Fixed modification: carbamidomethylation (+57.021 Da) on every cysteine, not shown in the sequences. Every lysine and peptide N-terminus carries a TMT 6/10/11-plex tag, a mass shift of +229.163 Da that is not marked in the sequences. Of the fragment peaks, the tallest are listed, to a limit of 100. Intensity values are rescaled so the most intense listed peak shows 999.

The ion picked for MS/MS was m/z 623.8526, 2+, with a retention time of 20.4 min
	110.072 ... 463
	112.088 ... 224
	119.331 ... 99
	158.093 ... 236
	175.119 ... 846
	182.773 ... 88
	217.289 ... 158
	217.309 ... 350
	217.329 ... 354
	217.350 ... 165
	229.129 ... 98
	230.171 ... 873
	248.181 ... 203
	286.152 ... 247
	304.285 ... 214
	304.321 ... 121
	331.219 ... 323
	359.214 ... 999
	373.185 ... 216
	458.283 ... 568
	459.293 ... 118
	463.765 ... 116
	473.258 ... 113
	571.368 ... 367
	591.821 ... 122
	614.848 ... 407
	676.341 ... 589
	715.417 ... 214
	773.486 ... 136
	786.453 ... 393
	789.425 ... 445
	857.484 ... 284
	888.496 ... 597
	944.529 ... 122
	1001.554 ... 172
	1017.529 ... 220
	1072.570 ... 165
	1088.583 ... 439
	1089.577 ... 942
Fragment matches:
175.119,y1
676.341,y8
789.425,y9
888.496,y10
359.214,b1
458.283,b2
571.368,b3
715.417,b5
786.453,b6
944.529,b8
1001.554,b9
158.093,y1-NH3
229.129,y2-NH3
286.152,y3-NH3
373.185,y4-NH3
331.219,a1
614.848,parent-H2O(2+)
112.088,imm R-NH3
230.171,intact tag
Putative peptide: EVLGSAASGAR
Match confidence: very strong
Molecular formula: C49[13C]4H92N15[15N]O18
Backbone bonds with an ion: 8 of 10
From protein: Calcium-dependent secretion activator 1 (Cadps, Q62717)
Protein's organism: Rattus norvegicus
Residues whose order the peaks leave open: G4-S5, A7-S8

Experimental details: This one is from Rattus norvegicus. Conditions of this sample: material: adenohypophysis; multiplexed conditions: negative control and GnRH (gonadorelin) treated. The digest was prepared with trypsin. Recorded with HCD fragmentation (instrument: Q Exactive HF).